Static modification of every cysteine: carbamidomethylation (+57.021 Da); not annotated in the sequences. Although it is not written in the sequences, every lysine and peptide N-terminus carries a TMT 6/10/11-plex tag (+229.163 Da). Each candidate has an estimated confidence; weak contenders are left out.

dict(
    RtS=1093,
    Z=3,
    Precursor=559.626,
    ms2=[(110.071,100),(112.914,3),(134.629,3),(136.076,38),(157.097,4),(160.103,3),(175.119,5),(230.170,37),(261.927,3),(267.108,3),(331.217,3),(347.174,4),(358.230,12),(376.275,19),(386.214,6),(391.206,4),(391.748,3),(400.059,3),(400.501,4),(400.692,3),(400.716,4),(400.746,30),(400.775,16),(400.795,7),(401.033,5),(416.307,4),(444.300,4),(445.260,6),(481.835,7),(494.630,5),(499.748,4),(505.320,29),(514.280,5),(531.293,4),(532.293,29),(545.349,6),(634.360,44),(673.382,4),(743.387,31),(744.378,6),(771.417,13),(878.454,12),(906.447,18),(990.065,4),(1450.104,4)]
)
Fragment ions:
y1+ +K	376.275
y2+ +E	505.320
y3+ +E	634.360
y4+ +H	771.417
y4++	386.214
b1+ +Q	358.230
b2+ +S	445.260
b3+ +S	532.293
b5+ +PN	743.387
b6+ +Y	906.447
b3-H2O+	514.280
a6+	878.454
internal-HE	267.108
imm(H)	110.071
imm(Y)	136.076
intact tag	230.170
Candidates:
- QSSPNYHEEK (confidence 99%)
Mods: only the fixed ones
Elemental formula: C67[13C]8H115N17[15N]2O24
Calculated monoisotopic mass: 1675.8571 Da
Backbone bonds with an ion: 8 of 9
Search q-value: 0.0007
Protein match: Elongation factor for RNA polymerase II 2 (Ell2, A0ABK0LEU8)
Protein positions: 640-649
Precursor neutral mass: 1675.856 Da

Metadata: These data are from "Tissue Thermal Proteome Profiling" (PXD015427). Species sampled: Rattus norvegicus. The digesting enzyme was trypsin. Fragmentation: HCD; instrument: Q Exactive.